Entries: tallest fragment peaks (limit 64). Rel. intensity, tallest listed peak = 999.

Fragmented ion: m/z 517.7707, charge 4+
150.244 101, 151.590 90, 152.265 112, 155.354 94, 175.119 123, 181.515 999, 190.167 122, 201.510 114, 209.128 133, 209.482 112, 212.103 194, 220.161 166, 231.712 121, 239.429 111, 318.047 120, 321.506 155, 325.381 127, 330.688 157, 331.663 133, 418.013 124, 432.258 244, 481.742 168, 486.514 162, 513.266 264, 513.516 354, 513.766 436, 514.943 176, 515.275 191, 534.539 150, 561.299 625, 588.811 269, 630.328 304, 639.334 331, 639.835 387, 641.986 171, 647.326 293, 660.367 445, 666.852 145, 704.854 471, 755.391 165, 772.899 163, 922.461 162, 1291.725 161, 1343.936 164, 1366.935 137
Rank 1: KPNADAPRPGTATMVEKER
ID confidence: 0.90
Molecular formula: C86H146N28O29S
Monoisotopic mass: 2067.0531 Da
Mass error: +0.3 ppm
Share of listed intensity explained: 54%
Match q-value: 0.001
Protein: Flagellar associated protein (CHLRE_03g171900v5, A0A2K3DX53)
Taxon: Chlamydomonas reinhardtii
Peak annotations: y1 175.12, y3 432.26, y4 561.30, y5 660.37, y5^2+ 330.69, y14^3+ 514.94, y18^3+ 647.33, b12^2+ 588.81, b13^2+ 639.33, b14^2+ 704.85, b2-NH3 209.13, b13-H2O^2+ 630.33, p-H2O^4+ 513.27, p-NH3^4+ 513.52, int. PN 212.10, p-NH3^4+ isotope 513.77, y14^3+ isotope 515.28, b13^2+ isotope 639.84

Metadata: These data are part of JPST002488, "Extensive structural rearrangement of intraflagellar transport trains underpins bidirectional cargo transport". Species of origin: Chlamydomonas reinhardtii. Proteins were proteolysed with trypsin. Instrument for these spectra: Orbitrap Eclipse.